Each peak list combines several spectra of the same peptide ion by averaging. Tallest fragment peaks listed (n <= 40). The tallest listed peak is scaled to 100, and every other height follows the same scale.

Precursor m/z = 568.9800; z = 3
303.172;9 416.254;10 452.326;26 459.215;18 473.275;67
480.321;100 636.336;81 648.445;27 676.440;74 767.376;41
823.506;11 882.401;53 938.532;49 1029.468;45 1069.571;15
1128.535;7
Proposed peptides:
1. RIPIPVFDMYGIGAR, very high
Modified residues: none
Elemental formula: C79H125N21O19S
Calculated monoisotopic mass: 1703.9181 Da
Cleavages seen: 9 of 14
Peak annotations: y3 = 303.172, y4 = 416.254, y5 = 473.275, y6 = 636.336, y7 = 767.376, y8 = 882.401, y9 = 1029.468, y10 = 1128.535, b4 = 480.321, b6 = 676.440, b7 = 823.506, b8 = 938.532, b9 = 1069.571, a4 = 452.326, a6 = 648.445, int. PVFD = 459.215

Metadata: Species of origin: Zea mays. Fragmentation technique: CID.